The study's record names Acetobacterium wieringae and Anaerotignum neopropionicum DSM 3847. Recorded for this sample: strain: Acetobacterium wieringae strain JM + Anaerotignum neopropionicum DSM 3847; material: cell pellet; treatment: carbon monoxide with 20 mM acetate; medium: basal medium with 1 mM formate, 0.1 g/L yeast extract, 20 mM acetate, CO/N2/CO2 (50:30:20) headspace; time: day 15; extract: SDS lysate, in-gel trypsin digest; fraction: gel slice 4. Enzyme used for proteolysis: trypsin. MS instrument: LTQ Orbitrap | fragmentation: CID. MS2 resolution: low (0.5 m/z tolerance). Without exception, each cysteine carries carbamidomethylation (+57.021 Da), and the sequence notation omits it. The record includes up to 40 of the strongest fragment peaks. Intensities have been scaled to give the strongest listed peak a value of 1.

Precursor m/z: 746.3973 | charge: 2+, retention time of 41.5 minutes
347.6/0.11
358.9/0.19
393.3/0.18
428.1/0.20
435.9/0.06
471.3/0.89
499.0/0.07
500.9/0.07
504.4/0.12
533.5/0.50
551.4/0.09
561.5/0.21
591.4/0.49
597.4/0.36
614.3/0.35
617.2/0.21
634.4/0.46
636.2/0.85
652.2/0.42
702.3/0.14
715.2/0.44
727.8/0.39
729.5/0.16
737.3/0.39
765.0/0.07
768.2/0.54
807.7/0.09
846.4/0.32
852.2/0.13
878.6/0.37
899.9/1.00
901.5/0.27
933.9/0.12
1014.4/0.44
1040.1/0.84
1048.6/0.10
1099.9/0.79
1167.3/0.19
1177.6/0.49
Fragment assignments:
  591.4 y5
  807.7 y7
  878.6 y8
  1177.6 y11
  428.1 b4
  499.0 b5
  614.3 b6
  901.5 b9
  1048.6 b10
  471.3 a5
  737.3 precursor-H2O++
Proposed peptide: SLNIADATDFGIVR
P(correct): 99%
Modifications: none
Chemical formula: C65H106N18O22
Monoisotopic mass: 1490.7729 Da
Precursor error: +4.8 ppm
Backbone bonds with an ion: 7 of 13
Protein match: ACT domain protein (ACWI_22440, A0A1F2PGF4)